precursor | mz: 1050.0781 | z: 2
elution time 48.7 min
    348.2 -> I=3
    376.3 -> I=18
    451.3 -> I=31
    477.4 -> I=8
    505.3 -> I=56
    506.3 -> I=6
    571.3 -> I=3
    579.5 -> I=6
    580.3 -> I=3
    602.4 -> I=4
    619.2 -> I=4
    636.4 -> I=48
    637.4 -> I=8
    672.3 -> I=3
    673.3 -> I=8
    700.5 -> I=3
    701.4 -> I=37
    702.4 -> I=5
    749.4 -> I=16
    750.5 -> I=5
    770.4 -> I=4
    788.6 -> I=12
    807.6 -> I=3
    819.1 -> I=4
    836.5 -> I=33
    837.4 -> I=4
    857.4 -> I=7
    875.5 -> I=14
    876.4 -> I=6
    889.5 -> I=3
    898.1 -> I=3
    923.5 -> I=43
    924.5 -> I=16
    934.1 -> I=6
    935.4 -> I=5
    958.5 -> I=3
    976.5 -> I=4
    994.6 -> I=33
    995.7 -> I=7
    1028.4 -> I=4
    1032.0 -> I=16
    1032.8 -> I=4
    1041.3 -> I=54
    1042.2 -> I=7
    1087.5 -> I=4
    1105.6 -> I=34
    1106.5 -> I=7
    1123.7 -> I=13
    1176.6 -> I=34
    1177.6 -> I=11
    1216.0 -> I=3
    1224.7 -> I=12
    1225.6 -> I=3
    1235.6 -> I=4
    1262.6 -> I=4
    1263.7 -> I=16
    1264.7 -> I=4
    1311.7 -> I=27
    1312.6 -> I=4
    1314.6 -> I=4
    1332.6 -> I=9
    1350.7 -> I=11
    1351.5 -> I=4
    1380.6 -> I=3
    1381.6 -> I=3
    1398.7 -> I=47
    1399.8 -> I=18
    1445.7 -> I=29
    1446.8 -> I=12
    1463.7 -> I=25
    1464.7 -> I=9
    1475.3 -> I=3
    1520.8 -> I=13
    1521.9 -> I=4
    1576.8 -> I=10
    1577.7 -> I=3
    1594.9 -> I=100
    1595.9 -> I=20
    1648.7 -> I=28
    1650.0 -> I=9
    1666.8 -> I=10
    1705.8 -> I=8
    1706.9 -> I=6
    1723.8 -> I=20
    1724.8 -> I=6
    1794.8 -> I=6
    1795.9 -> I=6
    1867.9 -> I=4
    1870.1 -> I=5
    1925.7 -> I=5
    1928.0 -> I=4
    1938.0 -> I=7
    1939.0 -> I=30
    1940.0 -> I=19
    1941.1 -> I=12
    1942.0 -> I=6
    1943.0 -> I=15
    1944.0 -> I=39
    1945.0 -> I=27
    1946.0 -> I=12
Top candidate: (tmtpro)-AEPVSSTEASSLGQK(tmtpro)
Estimated probability: 0.99
Other contenders: none
Molecular formula: C77[13C]14H153N19[15N]4O32
Theoretical neutral mass: 2098.1403 Da
Explained intensity: 76%
Backbone bonds with an ion: 14 of 14
Source protein: G protein-regulated inducer of neurite outgrowth 1 (GPRIN1, Q7Z2K8)
Protein positions: 752-766
Taxon: Homo sapiens
Neutral mass: 2098.142 Da
Order not shown by the fragments: none
Peaks accounted for: a1 (348.2); b1 (376.3); y1 (451.3); a2 (477.4); b2 (505.3); b2 isotope (506.3); y2 (579.5); b3 (602.4); y3 (636.4); y3 isotope (637.4); a4 (673.3); b4 (701.4); b4 isotope (702.4); y4 (749.4); y4 isotope (750.5); b5-H2O (770.4); b5 (788.6); y5 (836.5); y5 isotope (837.4); b6-H2O (857.4); b6 (875.5); b6 isotope (876.4); y6 (923.5); y6 isotope (924.5); b7-H2O (958.5); b7 (976.5); y7 (994.6); y7 isotope (995.7); p-H2O++ (1041.3); b8-H2O (1087.5); b8 (1105.6); y8 (1123.7); b9 (1176.6); b9 isotope (1177.6); y9 (1224.7); y9 isotope (1225.6); b10 (1263.7); b10 isotope (1264.7); y10 (1311.7); y10 isotope (1312.6); b11-H2O (1332.6); b11 (1350.7); b11 isotope (1351.5); y11-H2O (1380.6); y11 (1398.7); y11 isotope (1399.8); b12-H2O (1445.7); b12-H2O isotope (1446.8); b12 (1463.7); b12 isotope (1464.7); b13 (1520.8); b13 isotope (1521.9); y13-H2O (1576.8); y13 (1594.9); y13 isotope (1595.9); b14 (1648.7); y14-H2O (1705.8); y14 (1723.8); y14 isotope (1724.8)

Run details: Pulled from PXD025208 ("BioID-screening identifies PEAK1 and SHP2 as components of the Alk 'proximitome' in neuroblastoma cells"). This sample is of Homo sapiens origin. The study used BioID proximity labelling to identify proteins near the receptor tyrosine kinase ALK in neuroblastoma cells. Cells expressing inducible ALK-BirA* fusions were stimulated with ALKAL ligands with or without the ALK inhibitor lorlatinib. Biotinylated proteins were pulled down and quantified by TMT multiplexing. Recorded for this sample: strain: neuroblastoma cell line expressing inducible ALK-BirA*; material: cells; extract: streptavidin pull-down of biotinylated proteins. Cleavage enzyme: trypsin. Instrument = Orbitrap Fusion Lumos; fragmentation = CID. Expect fragment mass errors of up to 0.5 m/z.